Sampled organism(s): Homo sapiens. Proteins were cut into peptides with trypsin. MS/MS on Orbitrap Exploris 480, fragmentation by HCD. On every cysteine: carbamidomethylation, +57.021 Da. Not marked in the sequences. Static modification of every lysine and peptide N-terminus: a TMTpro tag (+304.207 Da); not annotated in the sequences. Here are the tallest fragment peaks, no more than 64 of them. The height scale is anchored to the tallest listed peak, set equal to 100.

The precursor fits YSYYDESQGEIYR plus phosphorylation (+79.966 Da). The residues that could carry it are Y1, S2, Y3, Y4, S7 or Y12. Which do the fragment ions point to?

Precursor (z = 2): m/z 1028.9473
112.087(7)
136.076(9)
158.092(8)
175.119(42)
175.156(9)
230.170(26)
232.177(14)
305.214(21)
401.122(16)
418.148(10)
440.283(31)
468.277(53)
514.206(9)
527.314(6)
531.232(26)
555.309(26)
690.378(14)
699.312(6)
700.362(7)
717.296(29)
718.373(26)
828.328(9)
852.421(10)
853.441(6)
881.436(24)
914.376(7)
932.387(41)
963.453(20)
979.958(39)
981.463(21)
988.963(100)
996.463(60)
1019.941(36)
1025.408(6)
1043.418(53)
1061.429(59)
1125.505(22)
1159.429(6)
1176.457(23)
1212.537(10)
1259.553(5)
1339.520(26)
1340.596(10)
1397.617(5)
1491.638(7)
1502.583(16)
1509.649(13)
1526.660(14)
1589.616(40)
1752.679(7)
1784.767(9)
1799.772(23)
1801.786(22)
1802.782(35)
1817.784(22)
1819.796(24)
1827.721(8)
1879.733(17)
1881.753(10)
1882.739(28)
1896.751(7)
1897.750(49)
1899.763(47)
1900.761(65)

Y12 accounts for y3 at 531.232, y5 at 717.296 and b10 at 1526.660, which S7 cannot do. Y12, not Y4, is consistent with y7 at 932.387, b5 at 996.463 and y8 at 1061.429. Ion(s) y7 at 932.387, b5 at 996.463 and y8 at 1061.429: match for Y12, no match for Y3. Site: Y12. Peptide: YSYYDESQGEIY(ph)R.

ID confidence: very high
Explained peaks:
| m/z | ion |
|---|---|
| 112.087 | immonium R-NH3 |
| 136.076 | immonium Y |
| 158.092 | y1-NH3 |
| 175.119 | y1 |
| 305.214 | whole tag |
| 401.122 | y2-NH3 |
| 418.148 | y2 |
| 440.283 | a1 |
| 468.277 | b1 |
| 514.206 | y3-NH3 |
| 527.314 | a2 |
| 531.232 | y3 |
| 555.309 | b2 |
| 690.378 | a3 |
| 700.362 | b3-H2O |
| 717.296 | y5 |
| 718.373 | b3 |
| 828.328 | y6-NH3 |
| 853.441 | a4 |
| 881.436 | b4 |
| 914.376 | y7-H2O |
| 932.387 | y7 |
| 979.958 | p-H3PO4²⁺ |
| 996.463 | b5 |
| 1019.941 | p-H2O²⁺ |
| 1043.418 | y8-H2O |
| 1061.429 | y8 |
| 1125.505 | b6 |
| 1159.429 | y9-NH3 |
| 1176.457 | y9 |
| 1212.537 | b7 |
| 1339.520 | y10 |
| 1340.596 | b8 |
| 1397.617 | b9 |
| 1502.583 | y11 |
| 1526.660 | b10 |
| 1589.616 | y12 |